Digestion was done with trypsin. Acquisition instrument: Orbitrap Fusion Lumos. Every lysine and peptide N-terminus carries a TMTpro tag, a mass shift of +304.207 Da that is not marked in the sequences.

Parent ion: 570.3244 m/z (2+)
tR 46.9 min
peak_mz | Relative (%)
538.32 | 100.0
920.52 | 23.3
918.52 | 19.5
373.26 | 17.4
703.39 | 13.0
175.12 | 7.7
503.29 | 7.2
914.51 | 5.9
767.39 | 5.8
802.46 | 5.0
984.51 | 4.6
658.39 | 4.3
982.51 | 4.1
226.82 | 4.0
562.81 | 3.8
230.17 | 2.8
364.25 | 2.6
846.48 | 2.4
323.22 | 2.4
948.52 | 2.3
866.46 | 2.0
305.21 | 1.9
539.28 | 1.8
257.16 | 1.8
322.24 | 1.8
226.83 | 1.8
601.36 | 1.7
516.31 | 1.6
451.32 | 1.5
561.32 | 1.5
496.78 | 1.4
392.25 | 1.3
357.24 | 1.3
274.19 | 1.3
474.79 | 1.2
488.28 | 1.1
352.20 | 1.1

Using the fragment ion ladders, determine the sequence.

The precursor has m/z 570.3244 and charge 2+, which gives a neutral mass of 1138.634 Da.

Reading from the C-terminal end, the y series starts at water plus a proton (19.018):
y1 175.12: +156.10 = R
y2 274.19: +99.07 = V
y3 373.26: +99.07 = V
y4 488.28: +115.02 = D
y5 601.36: +113.08 = L/I
From the last y ion up to MH+: 538.28 = a mass that would fit M(+15.99) + S, after taking off the terminal +304.21

b ladder as read from the N-terminus, with a proton (1.007) as the base:
b1 392.25: +391.24 = S with the terminal +304.21
b2 539.28: +147.03 = M(+15.99)
b4 767.39: +228.11 = a mass that would fit D + L/I, or E + V, or M + P
b5 866.46: +99.07 = V
Subtracting water and the last b ion from MH+: 255.17 = a mass that would fit R + V

Result: SM(ox)LDVVR, 1138.634 Da (calculated). Caveat: nothing in these steps tells L from I.

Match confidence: 99%
Ion assignments:
* 175.12 = y1
* 257.16 = y2-NH3
* 274.19 = y2
* 305.21 = tag ion
* 364.25 = a1
* 373.26 = y3
* 392.25 = b1
* 488.28 = y4
* 538.32 = p-CH4SO^2
* 539.28 = b2
* 561.32 = p-H2O^2
* 601.36 = y5
* 703.39 = b4-CH4SO
* 767.39 = b4
* 802.46 = b5-CH4SO
* 866.46 = b5